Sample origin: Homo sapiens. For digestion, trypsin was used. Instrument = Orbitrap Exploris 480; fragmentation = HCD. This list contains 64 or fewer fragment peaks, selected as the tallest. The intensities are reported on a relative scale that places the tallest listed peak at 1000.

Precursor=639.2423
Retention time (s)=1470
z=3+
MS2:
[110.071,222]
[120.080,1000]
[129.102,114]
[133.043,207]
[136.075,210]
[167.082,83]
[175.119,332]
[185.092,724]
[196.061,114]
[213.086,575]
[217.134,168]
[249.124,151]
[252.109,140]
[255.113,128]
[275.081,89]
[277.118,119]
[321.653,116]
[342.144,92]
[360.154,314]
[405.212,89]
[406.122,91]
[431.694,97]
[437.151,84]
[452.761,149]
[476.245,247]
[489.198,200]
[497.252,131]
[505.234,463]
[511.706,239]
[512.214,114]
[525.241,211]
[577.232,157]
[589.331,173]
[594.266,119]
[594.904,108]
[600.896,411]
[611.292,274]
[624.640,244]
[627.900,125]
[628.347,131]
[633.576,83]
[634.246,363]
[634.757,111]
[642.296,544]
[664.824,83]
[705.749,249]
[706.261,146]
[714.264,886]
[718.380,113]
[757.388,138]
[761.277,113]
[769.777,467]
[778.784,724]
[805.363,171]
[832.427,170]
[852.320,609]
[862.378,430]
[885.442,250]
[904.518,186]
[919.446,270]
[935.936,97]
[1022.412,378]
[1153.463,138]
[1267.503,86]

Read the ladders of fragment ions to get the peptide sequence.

The neutral mass is 1914.705 Da for the 3+ precursor at m/z 639.2423.

y series, C-terminal residue first, counted from water plus a proton (19.018):
y1 175.119: +156.101 = R
y(n) 505.234: +330.115 = a stretch that the mass alone does not identify
y(n) 642.296: +137.062 = H
y(n) 805.363: +163.067 = Y
y(n) 862.378: +57.015 = G
y(n) 1022.412: +160.034 = C(+57.02)
y(n) 1153.463: +131.051 = M
y(n) 1267.503: +114.040 = N
Interval from the last y ion to the full peptide (MH+): 648.21 = a stretch that the mass alone does not identify

The b series goes from the N-terminus, and its starting value is a proton (1.007):
b2 213.086: +212.079 = a gap consistent with D + P
b3 360.154: +147.068 = F
b4 489.198: +129.044 = E

From b 489.198, y 1267.503 and the neutral mass: 160.02 = C(+57.02)

So far the sequence reads [212.079 Da]FEC(+57.02)NMC(+57.02)GYH[330.115 Da]R, with masses in place of the unread parts.

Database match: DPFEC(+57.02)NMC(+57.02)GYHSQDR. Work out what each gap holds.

- DP: calculated 212.080, observed 212.079
- SQD: calculated 330.118, observed 330.115
Total: 1914.708 Da calculated, 1914.705 Da from the precursor.

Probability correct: 99%
Peak identities:
| m/z | ion |
|---|---|
| 120.080 | immonium F |
| 714.264 | y11++ |
| 185.092 | a2 |
| 778.784 | y12++ |
| 852.320 | y13++ |
| 213.086 | b2 |
| 642.296 | y5 |
| 769.777 | y12-H2O++ |
| 505.234 | y4 |
| 862.378 | y7 |
| 1022.412 | y8 |
| 634.246 | y10++ |
| 175.119 | y1 |
| 360.154 | b3 |
| 705.749 | y11-NH3++ |
| 511.706 | y8++ |
| 110.071 | immonium H |
| 136.075 | immonium Y |
| 133.043 | immonium C(cam) |
| 489.198 | b4 |
| 805.363 | y6 |
| 577.232 | y9++ |
| 249.124 | internal FE-CO |
| 706.261 | b11++ |
| 1153.463 | y9 |
| 277.118 | internal FE |
| 321.653 | y5++ |
| 431.694 | y7++ |
| 342.144 | b3-H2O |
| 406.122 | internal C(+57.02)NM |
| 275.081 | internal C(+57.02)N |
| 1267.503 | y10 |
| 437.151 | internal FEC(+57.02) |
| 633.576 | p-NH3+++ |
Probable co-eluting peptide: KATQQAEQLSNELATER [z=3] - y3 405.212, y4 476.245, y5 589.331, b7 757.388, b8 885.442, y8 919.446